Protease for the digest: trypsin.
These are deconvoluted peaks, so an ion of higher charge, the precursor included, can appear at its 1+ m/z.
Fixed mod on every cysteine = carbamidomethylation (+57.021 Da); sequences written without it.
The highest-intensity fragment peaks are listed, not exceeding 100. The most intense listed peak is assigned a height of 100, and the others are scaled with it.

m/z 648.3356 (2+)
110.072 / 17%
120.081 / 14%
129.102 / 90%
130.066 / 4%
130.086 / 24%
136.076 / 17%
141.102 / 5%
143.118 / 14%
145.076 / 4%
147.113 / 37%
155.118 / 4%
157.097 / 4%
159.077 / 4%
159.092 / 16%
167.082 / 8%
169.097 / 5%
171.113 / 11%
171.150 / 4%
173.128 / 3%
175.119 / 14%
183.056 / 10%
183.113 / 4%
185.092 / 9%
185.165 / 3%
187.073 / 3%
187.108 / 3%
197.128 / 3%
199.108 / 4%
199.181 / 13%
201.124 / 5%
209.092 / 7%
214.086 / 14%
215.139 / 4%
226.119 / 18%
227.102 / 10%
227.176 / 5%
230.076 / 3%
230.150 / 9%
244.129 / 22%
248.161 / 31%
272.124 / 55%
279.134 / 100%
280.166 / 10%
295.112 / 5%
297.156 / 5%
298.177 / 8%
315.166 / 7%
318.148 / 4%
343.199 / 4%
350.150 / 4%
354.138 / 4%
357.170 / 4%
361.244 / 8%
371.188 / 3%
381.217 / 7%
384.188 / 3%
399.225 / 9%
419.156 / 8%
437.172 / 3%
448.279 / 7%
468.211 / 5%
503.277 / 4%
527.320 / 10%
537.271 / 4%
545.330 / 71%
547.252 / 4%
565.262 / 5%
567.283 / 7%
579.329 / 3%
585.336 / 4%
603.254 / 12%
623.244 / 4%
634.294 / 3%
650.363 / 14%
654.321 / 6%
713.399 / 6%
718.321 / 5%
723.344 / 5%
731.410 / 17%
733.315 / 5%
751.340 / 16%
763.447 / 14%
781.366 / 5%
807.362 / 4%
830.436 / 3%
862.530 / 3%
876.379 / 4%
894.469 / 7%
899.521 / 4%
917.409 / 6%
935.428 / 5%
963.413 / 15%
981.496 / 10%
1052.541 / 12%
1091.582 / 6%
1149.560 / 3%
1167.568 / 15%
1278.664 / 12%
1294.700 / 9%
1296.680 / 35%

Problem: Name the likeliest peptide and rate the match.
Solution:
* KDASYWPSLTK, 99%

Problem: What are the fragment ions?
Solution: 147.113 [y1], 248.161 [y2], 361.244 [y3], 448.279 [y4], 545.330 [y5], 731.410 [y6], 894.469 [y7], 981.496 [y8], 1052.541 [y9], 1167.568 [y10], 244.129 [b2], 315.166 [b3], 565.262 [b5], 751.340 [b6], 935.428 [b8], 1149.560 [b10], 129.102 [y1-H2O], 130.086 [y1-NH3], 230.150 [y2-H2O], 527.320 [y5-H2O], 713.399 [y6-H2O], 226.119 [b2-H2O], 227.102 [b2-NH3], 297.156 [b3-H2O], 384.188 [b4-H2O], 547.252 [b5-H2O], 917.409 [b8-H2O], 537.271 [a5], 723.344 [a6], 280.166 [int PSL-H2O], 298.177 [int PSL], 399.225 [int PSLT], 136.076 [Imm-Y], 159.092 [Imm-W]

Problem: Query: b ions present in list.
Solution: b2, b3, b5, b6, b8 and b10.

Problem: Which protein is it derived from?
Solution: SFRICE_021755 (LOC118269919, A0A2H1WE07, Spodoptera frugiperda), residues 86 to 96.

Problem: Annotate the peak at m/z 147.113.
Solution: m/z 147.113 is assigned as y1, that is, the last residue (K), charge 1+.

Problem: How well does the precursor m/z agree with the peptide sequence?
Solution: Calculated m/z 648.3352 implies an error of +0.7 ppm.